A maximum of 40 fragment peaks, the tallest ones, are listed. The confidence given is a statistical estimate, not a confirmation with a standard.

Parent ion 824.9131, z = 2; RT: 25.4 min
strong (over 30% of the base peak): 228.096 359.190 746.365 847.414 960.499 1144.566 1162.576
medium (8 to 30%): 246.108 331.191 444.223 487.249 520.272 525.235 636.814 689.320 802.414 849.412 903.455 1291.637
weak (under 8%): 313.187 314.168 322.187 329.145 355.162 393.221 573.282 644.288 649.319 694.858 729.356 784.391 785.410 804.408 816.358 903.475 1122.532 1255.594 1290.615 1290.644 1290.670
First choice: SSALQW[Oxidation]LTPEQTSGK
Confidence: 0.90
Modified residues: oxidation on W6 | Molecular formula: C71H113N19O26 | Theoretical neutral mass: 1647.8104 Da | Precursor mass error: +0.7 ppm | Intensity explained: 80% | Backbone bonds with an ion: 8 of 14 | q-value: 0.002 | From protein: Leukotriene A-4 hydrolase (Lta4h, P24527) | Protein positions: 113-127 | Species: Mus musculus | Measured neutral mass: 1647.812 Da | Order not fixed by the main ion series: S1-A3, Q11-K15
Fragment matches:
- 228.096: b3-H2O
- 246.108: b3
- 313.187: int(ALQ)
- 355.162: int(PEQ)
- 359.190: b4
- 444.223: int(LQW[Oxidation])
- 487.249: b5
- 520.272: y5
- 573.282: y10-NH3^2+
- 636.814: y11-H2O^2+
- 649.319: y6
- 689.320: b6
- 729.356: y13-NH3^2+
- 746.365: y7
- 784.391: b7-H2O
- 802.414: b7
- 847.414: y8
- 903.455: b8
- 960.499: y9
- 1144.566: y10-H2O
- 1162.576: y10
- 1290.644: y11

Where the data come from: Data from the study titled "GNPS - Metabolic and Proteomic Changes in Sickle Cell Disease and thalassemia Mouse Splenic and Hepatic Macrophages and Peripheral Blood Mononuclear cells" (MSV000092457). Sample from Mus musculus. Sample conditions: material: spleen macrophages; health: beta-thalassemia; genotype: Hbbth3/+ (heterozygous beta1/beta2 globin deletion). The protease used was trypsin. The mass spectrometer used for acquisition was timsTOF Pro 2.